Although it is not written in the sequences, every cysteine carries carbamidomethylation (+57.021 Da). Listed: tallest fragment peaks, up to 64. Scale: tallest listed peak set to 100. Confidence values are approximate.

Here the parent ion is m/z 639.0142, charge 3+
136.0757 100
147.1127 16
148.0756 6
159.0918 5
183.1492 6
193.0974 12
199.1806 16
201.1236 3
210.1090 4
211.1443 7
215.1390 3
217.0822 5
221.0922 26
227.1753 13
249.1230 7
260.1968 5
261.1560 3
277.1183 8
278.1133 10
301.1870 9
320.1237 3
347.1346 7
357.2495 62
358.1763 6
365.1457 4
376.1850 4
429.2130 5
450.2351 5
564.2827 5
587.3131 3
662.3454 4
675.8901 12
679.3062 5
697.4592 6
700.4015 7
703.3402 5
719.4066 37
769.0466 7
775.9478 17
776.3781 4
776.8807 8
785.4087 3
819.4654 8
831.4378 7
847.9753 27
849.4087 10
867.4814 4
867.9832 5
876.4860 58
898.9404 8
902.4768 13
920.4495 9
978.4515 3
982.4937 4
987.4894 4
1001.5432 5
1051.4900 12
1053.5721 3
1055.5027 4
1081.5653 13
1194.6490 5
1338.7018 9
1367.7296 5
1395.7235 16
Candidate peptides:
- YGGSLSAVRPDDLGAVPLK, 0.99
Mods: none; Intensity explained: 60%; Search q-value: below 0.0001; Protein match: Beta-ketoadipyl-CoA thiolase (pcaF, Q0K4S3)
Peak annotations: y1 +K at 147.1127, y2 +L at 260.1968, y3 +P at 357.2495, y7 at 697.4592, y13(2+) at 675.8901, y14(2+) +S at 719.4066, y15(2+) +L at 775.9478, y16(2+) +S at 819.4654, y17(2+) +G at 847.9753, y18(2+) +G at 876.4860, b2 +YG at 221.0922, b3 +G at 278.1133, b4 +S at 365.1457, y18-H2O(2+) at 867.4814, b4-H2O at 347.1346, a2 at 193.0974, int(PL-CO) at 183.1492, int(SL) at 201.1236, int(PL) at 211.1443, imm Y at 136.0757, y18-H2O(2+) 13C at 867.9832
Likely also present: EFVAMLQASPGK, charge 2, m/z 639.33; its peaks: b2 at 277.1183, y3 at 301.1870, b3 at 376.1850, y6 at 587.3131, y7 at 700.4015, y8 at 831.4378, y9 at 902.4768, y10 at 1001.5432

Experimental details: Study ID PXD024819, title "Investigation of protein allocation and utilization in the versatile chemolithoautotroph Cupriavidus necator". Taxon: Cupriavidus necator H16. Protein digestion was performed with trypsin. Instrument used: Q Exactive HF. Fragmentation used: HCD.